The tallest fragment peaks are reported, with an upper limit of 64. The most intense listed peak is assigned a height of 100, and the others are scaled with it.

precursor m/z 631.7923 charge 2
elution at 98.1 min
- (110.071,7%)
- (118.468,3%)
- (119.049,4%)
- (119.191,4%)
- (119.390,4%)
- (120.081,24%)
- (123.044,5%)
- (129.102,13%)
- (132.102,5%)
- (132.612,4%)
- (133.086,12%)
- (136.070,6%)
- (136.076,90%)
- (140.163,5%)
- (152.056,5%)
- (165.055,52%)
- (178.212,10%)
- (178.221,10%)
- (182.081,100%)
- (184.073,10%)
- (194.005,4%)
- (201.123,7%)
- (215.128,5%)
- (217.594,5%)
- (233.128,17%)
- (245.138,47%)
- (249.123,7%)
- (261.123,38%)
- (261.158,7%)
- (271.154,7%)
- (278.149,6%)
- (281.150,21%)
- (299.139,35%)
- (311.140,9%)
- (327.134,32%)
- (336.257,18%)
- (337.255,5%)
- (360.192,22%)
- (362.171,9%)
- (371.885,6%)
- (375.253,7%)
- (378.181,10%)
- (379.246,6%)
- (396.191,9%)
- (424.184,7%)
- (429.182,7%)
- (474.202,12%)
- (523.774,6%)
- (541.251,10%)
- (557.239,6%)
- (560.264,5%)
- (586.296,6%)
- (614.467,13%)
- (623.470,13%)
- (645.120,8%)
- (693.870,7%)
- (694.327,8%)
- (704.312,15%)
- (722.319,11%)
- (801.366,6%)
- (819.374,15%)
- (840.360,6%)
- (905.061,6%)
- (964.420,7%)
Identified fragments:
120.081: imm. F
136.076: imm. Y
182.081: y1
233.128: internal PY-CO
249.123: internal FT
261.123: internal PY
281.150: y2
299.139: a2
311.140: internal YF
327.134: b2
360.192: internal PYV
362.171: internal TPY
378.181: internal FFT-H2O
396.191: internal FFT
474.202: b3
694.327: a5
704.312: b5-H2O
722.319: b5
801.366: b6-H2O
819.374: b6
964.420: b7-H2O
Possible identities:
- YYFFTPYVY	99%
Chemical formula: C68H79N9O15 | Calculated monoisotopic mass: 1261.5696 Da | Precursor mass error: +0.4 ppm | Cleavages seen: 6 of 8 | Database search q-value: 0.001 | Source protein: Lathosterol oxidase (SC5D, O75845) | Species: Homo sapiens | Observed mass: 1261.570 Da

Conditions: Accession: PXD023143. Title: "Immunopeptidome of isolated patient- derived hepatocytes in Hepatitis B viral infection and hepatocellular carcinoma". The biological material was derived from Homo sapiens. Conditions of this sample: extract: HLA-I bound peptides (immunoprecipitation). Protease treatment was omitted before the peptides were measured. MS/MS on Orbitrap Fusion Lumos, fragmentation by HCD.